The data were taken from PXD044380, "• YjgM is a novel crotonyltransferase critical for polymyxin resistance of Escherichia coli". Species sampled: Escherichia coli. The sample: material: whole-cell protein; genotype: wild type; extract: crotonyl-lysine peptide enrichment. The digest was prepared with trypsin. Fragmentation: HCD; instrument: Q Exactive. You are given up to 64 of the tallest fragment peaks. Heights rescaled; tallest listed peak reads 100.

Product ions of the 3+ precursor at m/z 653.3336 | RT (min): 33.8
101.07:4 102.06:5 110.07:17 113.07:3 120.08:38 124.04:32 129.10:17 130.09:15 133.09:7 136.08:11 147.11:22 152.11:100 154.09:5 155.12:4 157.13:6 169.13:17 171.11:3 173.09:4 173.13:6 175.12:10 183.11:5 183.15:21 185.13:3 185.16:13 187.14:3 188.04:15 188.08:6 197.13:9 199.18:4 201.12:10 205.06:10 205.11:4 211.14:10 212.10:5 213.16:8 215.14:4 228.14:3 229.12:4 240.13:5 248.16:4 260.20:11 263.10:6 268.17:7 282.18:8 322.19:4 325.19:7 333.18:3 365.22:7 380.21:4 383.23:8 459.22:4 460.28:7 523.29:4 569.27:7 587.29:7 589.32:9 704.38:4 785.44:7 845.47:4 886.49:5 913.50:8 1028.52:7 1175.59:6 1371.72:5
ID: GM[Oxidation]PIATPVFDGAK[Crotonyl]EAEIK
Confidence in the match: 0.99
Next best: none found
Theoretical neutral mass: 1956.9867 Da
Share of listed intensity explained: 34%
Bonds covered: 10 of 17
Protein's organism: Escherichia coli
Neutral mass: 1956.979 Da
Peak identities:
102.06 imm E
120.08 imm F
129.10 y1-H2O+
130.09 y1-NH3+
147.11 y1+
205.06 b2+
260.20 y2+
282.18 int PIA
325.19 int GAK[Crotonyl]
383.23 int PIAT
460.28 y4+
523.29 b6-CH4SO+
569.27 b6-H2O+
587.29 b6+
589.32 y5+
785.44 y6+
913.50 y8+
1028.52 y9+
1175.59 y10+
1371.72 y12+